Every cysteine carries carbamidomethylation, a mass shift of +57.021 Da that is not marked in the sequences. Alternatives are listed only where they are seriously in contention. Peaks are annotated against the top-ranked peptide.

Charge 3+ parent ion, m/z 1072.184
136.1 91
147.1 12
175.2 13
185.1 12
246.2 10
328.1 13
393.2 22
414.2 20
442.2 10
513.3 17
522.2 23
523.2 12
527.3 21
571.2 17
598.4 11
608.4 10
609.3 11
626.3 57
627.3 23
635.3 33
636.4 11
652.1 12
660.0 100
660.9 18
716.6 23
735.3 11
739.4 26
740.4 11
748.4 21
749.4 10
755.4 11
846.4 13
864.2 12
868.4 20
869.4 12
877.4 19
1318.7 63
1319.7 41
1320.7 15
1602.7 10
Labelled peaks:
175.2,y1 +R
246.2,y2 +A
393.2,y3 +F
522.2,y4 +E
635.3,y5 +L
748.4,y6 +I
877.4,y7 +E
1318.7,y11
660.0,y11 2+
716.6,y12 2+ +I
414.2,b4
527.3,b5 +L
626.3,b6 +V
739.4,b7 +L
868.4,b8 +E
608.4,b6-H2O
609.3,b6-NH3
1602.7,b14-H2O
598.4,a6
136.1,imm Y
627.3,b6 13C
636.4,y5 13C
740.4,b7 13C
749.4,y6 13C
869.4,b8 13C
1319.7,y11 13C
Match: IGDQLVLEEDYDETYIPSEQEILEFAR
Confidence: 0.99
Intensity explained: 79%
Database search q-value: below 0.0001
Neutral mass: 3213.530 Da
Residues the ladder does not order: I1-Q4, E9-Y15, P17-Q20

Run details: The digest was prepared with trypsin. Fragmentation was carried out by HCD. Fragment masses are of low resolution, good to about 0.5 m/z.